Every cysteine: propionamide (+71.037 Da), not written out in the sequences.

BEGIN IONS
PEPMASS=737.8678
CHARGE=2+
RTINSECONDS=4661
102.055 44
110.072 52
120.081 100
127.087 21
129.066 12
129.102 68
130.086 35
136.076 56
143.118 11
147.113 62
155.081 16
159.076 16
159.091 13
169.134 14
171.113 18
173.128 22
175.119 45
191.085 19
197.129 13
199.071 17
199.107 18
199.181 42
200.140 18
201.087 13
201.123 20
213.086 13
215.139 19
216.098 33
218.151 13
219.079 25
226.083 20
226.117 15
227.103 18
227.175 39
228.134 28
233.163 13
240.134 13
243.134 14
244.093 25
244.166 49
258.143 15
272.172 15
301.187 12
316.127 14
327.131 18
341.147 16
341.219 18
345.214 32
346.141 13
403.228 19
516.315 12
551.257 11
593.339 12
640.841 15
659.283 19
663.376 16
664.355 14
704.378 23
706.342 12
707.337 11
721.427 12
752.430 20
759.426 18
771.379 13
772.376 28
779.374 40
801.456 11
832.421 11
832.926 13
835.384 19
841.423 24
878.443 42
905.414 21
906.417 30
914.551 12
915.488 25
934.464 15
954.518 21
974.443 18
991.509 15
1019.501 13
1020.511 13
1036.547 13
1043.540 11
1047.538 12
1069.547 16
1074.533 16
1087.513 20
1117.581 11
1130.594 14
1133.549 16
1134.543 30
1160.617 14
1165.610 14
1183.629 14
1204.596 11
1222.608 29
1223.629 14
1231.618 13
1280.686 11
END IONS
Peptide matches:
1. ENTSQYFFITPK | 0.99
Monoisotopic mass: 1473.7140 Da
Precursor mass error: +4.8 ppm
Backbone bonds with an ion: 8 of 11
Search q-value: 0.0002
Protein: Structural maintenance of chromosomes protein 5 (SMC5, Q8IY18)
Location: 1044-1055
Observed mass: 1473.721 Da
Ion assignments: 120.08 (imm(F)), 129.10 (y1-H2O), 147.11 (y1), 136.08 (imm(Y)), 244.17 (y2), 102.06 (a1), 130.09 (y1-NH3), 216.10 (a2), 345.21 (y3), 244.09 (b2), 915.49 (y7), 226.08 (b2-H2O), 752.43 (y6), 327.13 (b3-H2O), 1130.59 (y9), 1231.62 (y10), 1043.54 (y8)

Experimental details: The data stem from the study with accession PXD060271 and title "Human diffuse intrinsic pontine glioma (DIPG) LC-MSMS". The origin of the sample is Homo sapiens. The enzyme used for digestion was trypsin. Instrument: Q Exactive HF, HCD.